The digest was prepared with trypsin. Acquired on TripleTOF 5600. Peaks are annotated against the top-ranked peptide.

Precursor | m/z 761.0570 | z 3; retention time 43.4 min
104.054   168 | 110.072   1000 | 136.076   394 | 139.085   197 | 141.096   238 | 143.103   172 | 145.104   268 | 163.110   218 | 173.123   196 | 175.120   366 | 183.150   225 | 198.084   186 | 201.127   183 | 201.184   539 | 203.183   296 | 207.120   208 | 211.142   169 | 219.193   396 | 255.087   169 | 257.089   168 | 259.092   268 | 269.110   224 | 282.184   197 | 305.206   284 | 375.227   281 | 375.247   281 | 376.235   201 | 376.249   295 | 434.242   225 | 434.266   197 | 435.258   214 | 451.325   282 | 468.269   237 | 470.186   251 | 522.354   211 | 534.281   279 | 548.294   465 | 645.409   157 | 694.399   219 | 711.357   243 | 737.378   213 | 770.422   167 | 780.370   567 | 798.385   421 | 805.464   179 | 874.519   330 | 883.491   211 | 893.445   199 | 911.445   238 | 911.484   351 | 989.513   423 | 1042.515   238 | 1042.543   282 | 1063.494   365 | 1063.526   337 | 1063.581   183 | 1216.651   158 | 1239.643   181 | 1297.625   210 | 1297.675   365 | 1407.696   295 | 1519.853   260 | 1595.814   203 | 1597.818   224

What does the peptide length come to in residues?
A total of 17 residues.

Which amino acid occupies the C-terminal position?
R, arginine.

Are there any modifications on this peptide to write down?
Yes, list an iTRAQ 8-plex tag on the N-terminus.

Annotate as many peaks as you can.
175.120 is y(1) +R, 989.513 is y(9), 548.294 is b(2) +(+304.21)-EN, 711.357 is b(3) +Y, 798.385 is b(4) +S, 911.484 is b(5) +I, 1042.515 is b(6) +M, 1407.696 is b(9) +HLD, 780.370 is b(4)-H2O, 104.054 is immonium M, 110.072 is immonium H, 136.076 is immonium Y

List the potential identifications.
(+304.21)-ENYSIMHLDLASLDSIR
Match probability: 99%
Runners-up: -

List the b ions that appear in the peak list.
b2, b3, b4, b5, b6 and b9.

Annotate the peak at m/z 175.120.
m/z 175.120 is due to y(1), that is, the last residue (R), charge 1+.

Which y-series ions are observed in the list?
y1 and y9.